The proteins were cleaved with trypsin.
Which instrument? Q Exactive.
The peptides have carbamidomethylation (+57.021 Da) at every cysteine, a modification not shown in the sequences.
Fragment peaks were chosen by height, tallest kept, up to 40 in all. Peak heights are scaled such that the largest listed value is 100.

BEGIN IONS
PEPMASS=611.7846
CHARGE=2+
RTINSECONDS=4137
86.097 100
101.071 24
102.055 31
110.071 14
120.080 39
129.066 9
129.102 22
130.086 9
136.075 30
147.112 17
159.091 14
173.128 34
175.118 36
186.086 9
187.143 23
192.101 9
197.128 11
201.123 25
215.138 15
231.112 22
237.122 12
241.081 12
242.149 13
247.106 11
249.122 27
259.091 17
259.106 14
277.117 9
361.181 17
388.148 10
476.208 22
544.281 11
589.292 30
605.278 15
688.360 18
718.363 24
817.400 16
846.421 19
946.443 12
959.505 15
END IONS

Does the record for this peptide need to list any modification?
The answer is no.

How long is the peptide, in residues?
The peptide is 10 residues long.

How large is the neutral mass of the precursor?
1221.555 Da, where the mass equals 2 times (m/z − 1.00728).

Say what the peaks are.
175.118 (y1 +R), 361.181 (y3 +AD), 476.208 (y4 +D), 589.292 (y5 +I), 688.360 (y6 +V), 817.400 (y7 +E), 946.443 (y8 +E), 277.117 (b2 +EF), 259.106 (b2-H2O), 388.148 (b3-H2O), 102.055 (a1), 249.122 (a2), 241.081 (int. EE-H2O), 259.091 (int. EE), 86.097 (imm L/I), 120.080 (imm F)

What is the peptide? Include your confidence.
EFEEVIDADR, 99%
Probably mixed in: YTLQINNMAR (2+, m/z 612.31): 605.278 (y5), 718.363 (y6), 846.421 (y7), 959.505 (y8)